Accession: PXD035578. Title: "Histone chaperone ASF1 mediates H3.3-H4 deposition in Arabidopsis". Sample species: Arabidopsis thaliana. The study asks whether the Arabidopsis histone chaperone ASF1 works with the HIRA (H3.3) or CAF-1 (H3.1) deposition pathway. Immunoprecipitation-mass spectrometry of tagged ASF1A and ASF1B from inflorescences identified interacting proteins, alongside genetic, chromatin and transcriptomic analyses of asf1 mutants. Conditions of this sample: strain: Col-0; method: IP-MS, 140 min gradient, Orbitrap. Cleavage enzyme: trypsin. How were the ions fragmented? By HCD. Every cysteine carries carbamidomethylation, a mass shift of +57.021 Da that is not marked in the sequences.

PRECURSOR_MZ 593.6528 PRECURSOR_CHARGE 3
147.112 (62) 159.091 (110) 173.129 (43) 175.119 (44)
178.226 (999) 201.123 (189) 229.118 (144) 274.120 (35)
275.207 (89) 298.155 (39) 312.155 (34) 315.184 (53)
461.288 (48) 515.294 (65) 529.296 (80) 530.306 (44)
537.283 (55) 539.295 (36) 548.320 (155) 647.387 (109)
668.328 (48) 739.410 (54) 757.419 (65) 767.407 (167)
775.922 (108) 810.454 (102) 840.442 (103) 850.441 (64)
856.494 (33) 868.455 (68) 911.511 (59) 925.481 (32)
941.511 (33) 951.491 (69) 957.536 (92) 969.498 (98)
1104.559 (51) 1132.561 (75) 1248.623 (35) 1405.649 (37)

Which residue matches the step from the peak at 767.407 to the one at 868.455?
The peaks are 101.048 apart, matching threonine (T) with residue mass 101.048.

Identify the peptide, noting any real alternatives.
VELRPGDTTYVSWKK
Reliability: 99%

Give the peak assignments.
y1 at 147.11, immonium W at 159.09, a2 at 201.12, b2 at 229.12, internal SW at 274.12, y2 at 275.21, internal WK at 315.18, y3 at 461.29, y4-H2O at 530.31, y4 at 548.32, y5 at 647.39, a7 at 739.41, b7 at 767.41, y13 2+ at 775.92, y6 at 810.45, y14 2+ at 840.44, b8-H2O at 850.44, b8 at 868.46, y7 at 911.51, a9 at 941.51, b9-H2O at 951.49, b9 at 969.50, b10 at 1132.56